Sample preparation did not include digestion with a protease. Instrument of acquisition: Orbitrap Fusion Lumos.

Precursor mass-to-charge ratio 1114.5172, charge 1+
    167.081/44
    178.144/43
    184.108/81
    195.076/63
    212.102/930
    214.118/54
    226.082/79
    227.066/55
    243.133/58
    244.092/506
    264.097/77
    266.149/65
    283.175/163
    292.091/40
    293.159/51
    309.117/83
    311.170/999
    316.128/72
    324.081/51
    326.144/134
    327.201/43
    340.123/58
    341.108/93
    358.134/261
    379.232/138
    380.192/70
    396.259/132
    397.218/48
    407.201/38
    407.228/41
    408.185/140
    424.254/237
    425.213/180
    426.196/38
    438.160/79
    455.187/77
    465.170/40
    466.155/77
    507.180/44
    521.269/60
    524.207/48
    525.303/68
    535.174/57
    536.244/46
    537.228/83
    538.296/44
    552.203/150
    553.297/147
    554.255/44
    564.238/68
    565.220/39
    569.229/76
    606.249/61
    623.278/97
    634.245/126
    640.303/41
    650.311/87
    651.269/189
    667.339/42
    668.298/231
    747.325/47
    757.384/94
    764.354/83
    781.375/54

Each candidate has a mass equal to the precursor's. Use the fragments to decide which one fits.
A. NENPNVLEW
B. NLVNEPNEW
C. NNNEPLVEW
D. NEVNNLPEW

Answer: A
Matches (b and y ions) = 7 for A, 3 for B, 2 for C and 2 for D.

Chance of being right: 0.99
Labelled peaks: 244.092 is b2+, 311.170 is int PNV, 316.128 is y2-H2O+, 326.144 is int NPN, 327.201 is int NVL, 358.134 is b3+, 424.254 is int PNVL, 425.213 is int NPNV, 438.160 is b4-NH3+, 455.187 is b4+, 552.203 is b5-NH3+, 553.297 is int PNVLE, 569.229 is b5+, 640.303 is a6+, 651.269 is b6-NH3+, 668.298 is b6+, 757.384 is y6+, 764.354 is b7-NH3+, 781.375 is b7+